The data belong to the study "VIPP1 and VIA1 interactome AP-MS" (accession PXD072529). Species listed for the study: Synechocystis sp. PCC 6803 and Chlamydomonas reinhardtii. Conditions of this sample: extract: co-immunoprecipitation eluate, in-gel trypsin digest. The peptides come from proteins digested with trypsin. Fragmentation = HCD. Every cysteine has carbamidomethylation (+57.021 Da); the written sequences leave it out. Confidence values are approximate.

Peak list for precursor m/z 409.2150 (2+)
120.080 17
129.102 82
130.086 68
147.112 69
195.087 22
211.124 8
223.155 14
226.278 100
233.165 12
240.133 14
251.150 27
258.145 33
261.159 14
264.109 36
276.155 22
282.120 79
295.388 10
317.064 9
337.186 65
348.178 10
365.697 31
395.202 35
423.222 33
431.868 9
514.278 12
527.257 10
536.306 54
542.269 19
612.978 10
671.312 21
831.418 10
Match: SGHLFEK
P(correct): 99%
Also possible: none in contention
Mods: none; Chemical formula: C37H56N10O11; Monoisotopic mass: 816.4130 Da; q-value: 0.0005; Residues the ladder does not order: none
Fragment assignments:
ion	m/z
y1-H2O	129.102
b3	282.120
y1	147.112
y1-NH3	130.086
y5++	337.186
y4	536.306
b3-H2O	264.109
b4	395.202
y2-H2O	258.145
y3	423.222
y6++	365.697
internal HL	251.150
y2	276.155
internal GH	195.087
b6	671.312
b5	542.269
imm. F	120.080
internal LF	261.159
internal HL-CO	223.155
a5	514.278
internal LF-CO	233.165
internal HLFE	527.257